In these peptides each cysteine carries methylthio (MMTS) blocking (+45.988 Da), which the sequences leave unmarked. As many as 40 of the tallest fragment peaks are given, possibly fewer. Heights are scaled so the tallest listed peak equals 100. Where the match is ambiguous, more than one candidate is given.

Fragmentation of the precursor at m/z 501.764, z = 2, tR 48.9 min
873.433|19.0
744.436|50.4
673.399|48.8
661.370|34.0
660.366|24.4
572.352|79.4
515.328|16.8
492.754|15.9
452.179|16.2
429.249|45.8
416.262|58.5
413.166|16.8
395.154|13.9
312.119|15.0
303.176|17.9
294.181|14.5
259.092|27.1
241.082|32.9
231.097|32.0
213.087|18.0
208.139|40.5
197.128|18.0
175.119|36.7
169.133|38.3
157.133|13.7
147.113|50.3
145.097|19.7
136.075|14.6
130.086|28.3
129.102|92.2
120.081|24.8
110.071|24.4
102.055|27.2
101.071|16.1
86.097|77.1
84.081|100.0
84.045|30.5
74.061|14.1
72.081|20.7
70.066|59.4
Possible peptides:
#1 EEATGVLQR (near certain)
Modifications: none; Protein: Sperm-associated antigen 5 (Spag5, Q7TME2); Position in protein: 964-972; Species: Mus musculus; Observed mass: 1001.513 Da
Assignments: 175.12 y1 | 303.18 y2 | 416.26 y3 | 515.33 y4 | 572.35 y5 | 673.40 y6 | 744.44 y7 | 259.09 b2 | 241.08 b2-H2O | 312.12 b3-H2O | 413.17 b4-H2O | 102.06 a1 | 231.10 a2 | 492.75 parent-H2O++ | 72.08 V immonium | 74.06 T immonium | 84.05 E-H2O immonium | 86.10 L/I immonium | 101.07 Q immonium

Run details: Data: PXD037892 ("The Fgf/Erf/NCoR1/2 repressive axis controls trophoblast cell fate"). The biological material was derived from Mus musculus. Digestion of the proteins employed trypsin. MS/MS fragmentation: HCD.